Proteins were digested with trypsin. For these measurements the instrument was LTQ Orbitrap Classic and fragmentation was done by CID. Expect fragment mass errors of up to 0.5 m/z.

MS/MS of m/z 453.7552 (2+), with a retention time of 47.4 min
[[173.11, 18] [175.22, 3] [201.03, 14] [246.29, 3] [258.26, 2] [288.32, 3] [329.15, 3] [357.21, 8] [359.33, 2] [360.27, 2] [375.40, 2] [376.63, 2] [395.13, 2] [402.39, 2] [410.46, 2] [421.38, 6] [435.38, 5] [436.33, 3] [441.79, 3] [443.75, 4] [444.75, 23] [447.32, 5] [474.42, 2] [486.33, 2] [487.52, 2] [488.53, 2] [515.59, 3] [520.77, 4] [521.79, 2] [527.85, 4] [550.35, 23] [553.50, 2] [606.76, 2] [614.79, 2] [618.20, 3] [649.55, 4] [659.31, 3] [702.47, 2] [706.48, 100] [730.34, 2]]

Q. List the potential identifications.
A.
  SIGVEFVR	99%

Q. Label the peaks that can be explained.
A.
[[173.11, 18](a2) [175.22, 3](y1) [201.03, 14](b2) [246.29, 3](?) [258.26, 2](b3) [288.32, 3](?) [329.15, 3](?) [357.21, 8](b4) [359.33, 2](?) [360.27, 2](?) [375.40, 2](?) [376.63, 2](?) [395.13, 2](?) [402.39, 2](?) [410.46, 2](?) [421.38, 6](y3) [435.38, 5](?) [436.33, 3](?) [441.79, 3](?) [443.75, 4](?) [444.75, 23](parent-H2O++) [447.32, 5](?) [474.42, 2](?) [486.33, 2](b5) [487.52, 2](?) [488.53, 2](?) [515.59, 3](?) [520.77, 4](?) [521.79, 2](?) [527.85, 4](?) [550.35, 23](y4) [553.50, 2](?) [606.76, 2](?) [614.79, 2](?) [618.20, 3](?) [649.55, 4](y5) [659.31, 3](?) [702.47, 2](?) [706.48, 100](y6) [730.34, 2](?)]

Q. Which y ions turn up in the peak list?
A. y1, y3, y4, y5 and y6.